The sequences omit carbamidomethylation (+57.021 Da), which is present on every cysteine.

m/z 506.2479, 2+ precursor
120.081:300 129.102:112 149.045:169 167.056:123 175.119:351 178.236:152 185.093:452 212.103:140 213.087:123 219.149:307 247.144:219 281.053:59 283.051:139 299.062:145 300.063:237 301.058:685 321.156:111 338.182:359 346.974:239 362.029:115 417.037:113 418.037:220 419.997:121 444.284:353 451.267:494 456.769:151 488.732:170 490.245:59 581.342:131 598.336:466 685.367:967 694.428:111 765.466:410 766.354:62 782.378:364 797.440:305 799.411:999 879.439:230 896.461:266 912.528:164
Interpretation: DPNSFLYR (high, 99%)
Molecular formula: C46H66N12O14 | Theoretical neutral mass: 1010.4821 Da | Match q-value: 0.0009 | Order not fixed by the main ion series: none
Identified fragments: 120.081 -> F immonium, 175.119 -> y1, 185.093 -> a2, 212.103 -> int(PN), 213.087 -> b2, 321.156 -> y2-NH3, 338.182 -> y2, 451.267 -> y3, 598.336 -> y4, 685.367 -> y5, 782.378 -> y6-NH3, 799.411 -> y6, 879.439 -> y7-NH3, 896.461 -> y7

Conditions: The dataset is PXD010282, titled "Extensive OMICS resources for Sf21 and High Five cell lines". Organisms in this study: Spodoptera frugiperda and Trichoplusia ni. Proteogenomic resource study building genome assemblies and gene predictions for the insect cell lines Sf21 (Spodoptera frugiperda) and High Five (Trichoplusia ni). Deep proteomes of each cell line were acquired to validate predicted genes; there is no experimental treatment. Sample conditions: strain: High Five; material: cells; extract: tryptic peptides, high pH reversed-phase prefractionated; method: MaxQuant Andromeda peak list, HCD FTMS. The proteins were cleaved with trypsin. Multiply charged fragments may be listed at their singly charged m/z, since the data were charge-deconvoluted.